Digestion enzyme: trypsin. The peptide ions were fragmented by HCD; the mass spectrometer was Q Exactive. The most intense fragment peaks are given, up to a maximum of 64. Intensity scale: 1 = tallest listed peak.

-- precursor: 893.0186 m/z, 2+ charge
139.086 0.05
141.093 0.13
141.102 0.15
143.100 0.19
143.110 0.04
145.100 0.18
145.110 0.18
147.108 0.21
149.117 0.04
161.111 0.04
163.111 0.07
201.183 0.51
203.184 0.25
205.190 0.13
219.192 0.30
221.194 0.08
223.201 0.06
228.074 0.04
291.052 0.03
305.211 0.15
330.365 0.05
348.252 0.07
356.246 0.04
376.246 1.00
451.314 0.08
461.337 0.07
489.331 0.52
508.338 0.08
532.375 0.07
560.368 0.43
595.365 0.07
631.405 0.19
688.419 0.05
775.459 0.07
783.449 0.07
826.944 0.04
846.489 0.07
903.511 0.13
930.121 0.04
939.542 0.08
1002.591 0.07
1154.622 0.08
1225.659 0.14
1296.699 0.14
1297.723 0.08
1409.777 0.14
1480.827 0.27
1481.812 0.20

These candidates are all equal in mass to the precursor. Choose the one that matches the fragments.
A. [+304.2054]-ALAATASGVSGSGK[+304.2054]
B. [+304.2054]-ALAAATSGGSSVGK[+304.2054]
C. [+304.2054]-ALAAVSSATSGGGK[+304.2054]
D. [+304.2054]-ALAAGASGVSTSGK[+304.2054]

[+304.2054]-ALAAGASGVSTSGK[+304.2054], labeled D.

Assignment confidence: high, 98%
Matched peaks:
| m/z | ion |
|---|---|
| 305.211 | cleaved tag |
| 348.252 | a1 |
| 376.246 | b1 |
| 451.314 | y1 |
| 461.337 | a2 |
| 489.331 | b2 |
| 508.338 | y2 |
| 532.375 | a3 |
| 560.368 | b3 |
| 595.365 | y3 |
| 631.405 | b4 |
| 688.419 | b5 |
| 783.449 | y5 |
| 846.489 | b7 |
| 903.511 | b8 |
| 939.542 | y7 |
| 1002.591 | b9 |
| 1154.622 | y10 |
| 1225.659 | y11 |
| 1296.699 | y12 |
| 1409.777 | y13 |